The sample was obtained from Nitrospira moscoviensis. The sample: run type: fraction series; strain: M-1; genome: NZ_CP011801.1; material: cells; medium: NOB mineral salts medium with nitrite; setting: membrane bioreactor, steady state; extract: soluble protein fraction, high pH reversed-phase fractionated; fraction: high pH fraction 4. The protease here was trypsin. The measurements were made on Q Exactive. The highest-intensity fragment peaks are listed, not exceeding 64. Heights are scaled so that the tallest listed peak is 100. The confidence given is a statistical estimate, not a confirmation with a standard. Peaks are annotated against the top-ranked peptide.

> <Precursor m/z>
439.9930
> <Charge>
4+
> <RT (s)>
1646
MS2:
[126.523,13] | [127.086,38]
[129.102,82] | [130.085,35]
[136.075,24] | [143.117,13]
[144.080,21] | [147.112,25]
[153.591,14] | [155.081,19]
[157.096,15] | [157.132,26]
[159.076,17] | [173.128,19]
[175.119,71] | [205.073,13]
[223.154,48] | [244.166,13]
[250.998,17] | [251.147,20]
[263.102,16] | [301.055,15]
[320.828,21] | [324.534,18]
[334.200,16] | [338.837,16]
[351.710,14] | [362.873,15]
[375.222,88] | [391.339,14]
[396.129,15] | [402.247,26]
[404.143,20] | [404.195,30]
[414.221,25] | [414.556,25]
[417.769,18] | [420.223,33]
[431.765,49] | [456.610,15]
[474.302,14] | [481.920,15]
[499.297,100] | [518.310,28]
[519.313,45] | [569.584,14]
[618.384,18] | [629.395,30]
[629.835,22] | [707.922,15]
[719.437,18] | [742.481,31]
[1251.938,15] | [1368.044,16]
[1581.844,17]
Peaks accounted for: 175.119 -> y(1); 362.873 -> b(9)^3; 375.222 -> b(6)^2; 402.247 -> y(3); 420.223 -> b(11)^3; 431.765 -> b(7)^2; 499.297 -> y(4); 629.835 -> b(11)^2
Possible peptides:
#1 RRPIPELHSGDPVQR, 0.90
Mods: none | Formula: C75H125N27O22 | Error: -3.6 ppm | Intensity explained: 28% | Bonds covered: 6 of 14 | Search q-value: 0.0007 | Species: Nitrospira moscoviensis | Stretches of unproven order: R1-E6, H8-S9, G10-D11, V13-Q14